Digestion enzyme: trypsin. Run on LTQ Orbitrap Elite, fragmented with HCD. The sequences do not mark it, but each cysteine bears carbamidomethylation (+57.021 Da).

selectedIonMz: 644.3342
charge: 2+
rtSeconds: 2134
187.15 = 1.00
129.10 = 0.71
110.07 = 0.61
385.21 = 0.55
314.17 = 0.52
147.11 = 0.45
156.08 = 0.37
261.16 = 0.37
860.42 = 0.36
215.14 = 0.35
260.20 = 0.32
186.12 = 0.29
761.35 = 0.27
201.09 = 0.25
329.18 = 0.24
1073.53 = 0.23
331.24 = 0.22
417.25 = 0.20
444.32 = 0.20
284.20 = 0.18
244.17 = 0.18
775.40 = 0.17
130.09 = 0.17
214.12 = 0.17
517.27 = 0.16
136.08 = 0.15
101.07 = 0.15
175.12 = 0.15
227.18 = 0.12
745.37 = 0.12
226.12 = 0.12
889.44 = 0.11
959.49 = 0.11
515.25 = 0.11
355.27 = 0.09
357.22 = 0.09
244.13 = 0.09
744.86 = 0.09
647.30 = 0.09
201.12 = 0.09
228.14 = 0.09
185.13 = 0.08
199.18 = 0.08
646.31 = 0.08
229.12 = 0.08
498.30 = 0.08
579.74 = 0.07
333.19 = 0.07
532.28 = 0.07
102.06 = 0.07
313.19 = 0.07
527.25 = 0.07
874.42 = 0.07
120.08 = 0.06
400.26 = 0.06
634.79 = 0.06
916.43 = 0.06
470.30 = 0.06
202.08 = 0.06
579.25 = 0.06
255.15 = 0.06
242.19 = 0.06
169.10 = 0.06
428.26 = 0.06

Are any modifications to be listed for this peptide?
No, there is none to report.

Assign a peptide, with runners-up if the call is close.
#1 TLNVVNDQQEK: almost certain

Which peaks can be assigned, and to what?
187.15 is a2; 129.10 is y1-H2O; 147.11 is y1; 860.42 is y7; 215.14 is b2; 761.35 is y6; 329.18 is b3; 1073.53 is y9; 130.09 is y1-NH3; 101.07 is imm Q; 959.49 is y8; 515.25 is y4-NH3; 647.30 is y5; 532.28 is y4; 102.06 is imm E; 313.19 is internal NVV; 428.26 is b4

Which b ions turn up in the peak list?
b2, b3 and b4.

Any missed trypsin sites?
It has none.

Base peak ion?
Peak m/z 187.15 -> a2: the first 2 residues (TL), charge 1+, minus CO.